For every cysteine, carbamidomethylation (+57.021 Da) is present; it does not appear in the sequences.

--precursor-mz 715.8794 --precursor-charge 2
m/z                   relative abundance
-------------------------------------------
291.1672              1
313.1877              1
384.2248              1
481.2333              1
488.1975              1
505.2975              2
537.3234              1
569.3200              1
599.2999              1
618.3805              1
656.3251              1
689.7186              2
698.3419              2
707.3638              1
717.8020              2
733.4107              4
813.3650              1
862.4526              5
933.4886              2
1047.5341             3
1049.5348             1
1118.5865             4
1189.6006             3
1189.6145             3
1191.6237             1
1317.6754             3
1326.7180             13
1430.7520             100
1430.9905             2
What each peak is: 1430.7520 precursor, 862.4526 y7, 733.4107 y6, 1189.6006 y11, 1047.5341 y9, 1317.6754 y12, 505.2975 y4, 698.3419 b7, 933.4886 y8, 291.1672 y3, 813.3650 b8, 384.2248 b4, 313.1877 b3, 618.3805 y5, 707.3638 precursor-NH3++
Candidate peptides: {"LQAANAEDIK[hydroxyisobutyryl]SGK": "good, 90%"}
Modifications: hydroxyisobutyrylation on K10
Elemental formula: C60H103N17O23
Theoretical neutral mass: 1429.7413 Da
Precursor mass error: +2.1 ppm
Share of listed intensity explained: 79%
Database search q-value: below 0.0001
Protein match: Nucleobindin-1 (Nucb1, Q02819)
Protein positions: 71-83

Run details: The sample under study is from Mus musculus. The sample: material: kidney. Enzyme: trypsin. MS/MS acquired on timsTOF Pro. Peaks come from MaxQuant's processed lists, in which most multiply charged fragments are given as 1+.